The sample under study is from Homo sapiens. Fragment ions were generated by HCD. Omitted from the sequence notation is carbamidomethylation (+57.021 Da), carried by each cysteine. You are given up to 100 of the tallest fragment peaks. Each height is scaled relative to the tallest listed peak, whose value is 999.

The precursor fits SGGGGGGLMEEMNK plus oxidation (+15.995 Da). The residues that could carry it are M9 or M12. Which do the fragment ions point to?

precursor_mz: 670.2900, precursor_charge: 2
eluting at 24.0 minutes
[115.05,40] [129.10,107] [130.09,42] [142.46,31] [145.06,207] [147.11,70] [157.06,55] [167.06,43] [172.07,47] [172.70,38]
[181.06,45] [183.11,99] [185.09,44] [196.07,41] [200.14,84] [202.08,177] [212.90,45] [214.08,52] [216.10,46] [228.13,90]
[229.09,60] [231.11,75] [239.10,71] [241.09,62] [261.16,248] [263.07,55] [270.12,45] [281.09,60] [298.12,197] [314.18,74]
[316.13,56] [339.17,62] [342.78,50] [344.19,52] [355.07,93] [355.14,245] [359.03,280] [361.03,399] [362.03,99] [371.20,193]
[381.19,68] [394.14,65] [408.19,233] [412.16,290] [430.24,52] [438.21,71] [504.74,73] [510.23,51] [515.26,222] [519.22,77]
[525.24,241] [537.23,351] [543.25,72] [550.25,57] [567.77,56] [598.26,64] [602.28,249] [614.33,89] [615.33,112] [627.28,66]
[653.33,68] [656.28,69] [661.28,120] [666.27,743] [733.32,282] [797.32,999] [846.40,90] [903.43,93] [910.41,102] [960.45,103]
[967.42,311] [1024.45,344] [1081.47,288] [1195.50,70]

y3 at 408.19, y4 at 537.23 and y5 at 666.27 will fit M12 but will not fit M9. The modification sits at M12, so the peptide is SGGGGGGLMEEM(ox)NK.

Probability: 0.99
Assigned peaks:
mz,ion
115.05,GG internal
129.10,y1-H2O
130.09,y1-NH3
145.06,b2
147.11,y1
172.07,GGG internal
202.08,b3
228.13,GGL internal
229.09,GGGG internal
241.09,b4-H2O
261.16,y2
298.12,b5-H2O
316.13,b5
344.19,y3-CH4SO
355.14,b6-H2O
408.19,y3
412.16,b7-H2O
515.26,a8
519.22,y4-H2O
525.24,b8-H2O
537.23,y4
543.25,b8
598.26,y12^2+
602.28,y5-CH4SO
656.28,b9-H2O
661.28,p-H2O^2+
666.27,y5
733.32,y6-CH4SO
797.32,y6
903.43,y8-CH4SO
910.41,y7
960.45,y9-CH4SO
967.42,y8
1024.45,y9
1081.47,y10
1195.50,y12